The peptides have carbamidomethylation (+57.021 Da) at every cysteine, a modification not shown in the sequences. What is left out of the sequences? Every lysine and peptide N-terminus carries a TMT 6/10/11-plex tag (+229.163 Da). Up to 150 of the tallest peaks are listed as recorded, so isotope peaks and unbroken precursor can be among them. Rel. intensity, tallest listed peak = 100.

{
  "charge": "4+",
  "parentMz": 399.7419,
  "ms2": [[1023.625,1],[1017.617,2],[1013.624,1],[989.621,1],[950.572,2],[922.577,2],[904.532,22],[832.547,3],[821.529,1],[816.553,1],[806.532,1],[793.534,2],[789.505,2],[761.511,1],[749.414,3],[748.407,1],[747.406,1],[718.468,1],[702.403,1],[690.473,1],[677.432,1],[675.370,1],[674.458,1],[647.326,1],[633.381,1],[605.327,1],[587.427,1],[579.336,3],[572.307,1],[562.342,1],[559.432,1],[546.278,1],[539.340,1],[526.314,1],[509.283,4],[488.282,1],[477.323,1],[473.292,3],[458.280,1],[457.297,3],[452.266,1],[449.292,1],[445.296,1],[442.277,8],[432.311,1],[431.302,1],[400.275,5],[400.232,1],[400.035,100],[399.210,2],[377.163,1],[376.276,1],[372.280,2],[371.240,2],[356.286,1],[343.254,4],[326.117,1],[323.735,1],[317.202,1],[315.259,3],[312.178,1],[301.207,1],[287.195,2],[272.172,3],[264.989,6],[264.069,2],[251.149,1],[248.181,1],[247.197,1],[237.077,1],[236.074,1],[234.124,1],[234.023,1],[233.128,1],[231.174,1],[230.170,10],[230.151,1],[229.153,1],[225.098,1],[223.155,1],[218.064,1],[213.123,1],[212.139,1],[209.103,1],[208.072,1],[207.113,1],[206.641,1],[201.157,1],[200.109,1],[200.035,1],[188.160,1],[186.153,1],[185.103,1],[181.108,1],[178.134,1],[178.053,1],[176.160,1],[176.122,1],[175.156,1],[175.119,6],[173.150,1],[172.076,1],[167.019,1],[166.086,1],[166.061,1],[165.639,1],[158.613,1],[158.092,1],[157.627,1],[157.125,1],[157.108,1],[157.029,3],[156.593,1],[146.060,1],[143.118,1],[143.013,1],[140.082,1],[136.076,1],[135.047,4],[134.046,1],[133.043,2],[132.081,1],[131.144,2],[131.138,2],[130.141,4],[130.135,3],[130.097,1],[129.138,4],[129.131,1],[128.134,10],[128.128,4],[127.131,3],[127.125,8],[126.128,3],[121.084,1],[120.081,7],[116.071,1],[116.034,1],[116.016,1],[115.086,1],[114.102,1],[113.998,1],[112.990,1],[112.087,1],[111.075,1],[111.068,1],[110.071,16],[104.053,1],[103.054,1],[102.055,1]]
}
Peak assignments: 175.119 is y1 +R, 272.172 is y2 +P, 371.240 is y3 +V, 442.277 is y4 +A, 579.336 is y5 +H, 587.427 is b1 +K, 718.468 is b2 +M, 789.505 is b3 +A, 904.532 is b4 +D, 1017.617 is b5 +L, 157.108 is y1-H2O, 158.092 is y1-NH3, 559.432 is a1, 690.473 is a2, 761.511 is a3, 989.621 is a5, 181.108 is int. HA-CO, 209.103 is int. HA, 223.155 is int. LH-CO, 251.149 is int. LH, 104.053 is imm(M), 110.071 is imm(H), 112.087 is imm(R-NH3), 230.170 is whole tag, 126.128 is reporter, 127.125 is reporter, 127.131 is reporter, 128.128 is reporter, 128.134 is reporter, 129.131 is reporter, 129.138 is reporter, 130.135 is reporter, 130.141 is reporter, 131.138 is reporter, 131.144 is reporter, 111.075 is imm(H) 13C, 176.122 is y1 13C, 231.174 is whole tag 13C
Best candidate: KMADLHAVPR, 0.99
Modified residues: only the fixed ones
Chemical formula: C65[13C]8H124N18[15N]2O17S
Error: +0.1 ppm
Cleavages seen: 9 of 9
Source protein: Dihydropyrimidinase-related protein 3 (DPYSL3, Q14195)
Taxon: Homo sapiens
Order not shown by the fragments: none

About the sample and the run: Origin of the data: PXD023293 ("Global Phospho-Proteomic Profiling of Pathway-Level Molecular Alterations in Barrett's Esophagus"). Species sampled: Homo sapiens. The sample: material: esophageal biopsy; multiplexed: Barrett's esophagus, paired adjacent normal and non-Barrett's control biopsies. Proteolysis: trypsin. Data acquired on Q Exactive HF-X. Where isotope peaks gave a fragment's charge, it was converted to its singly charged m/z.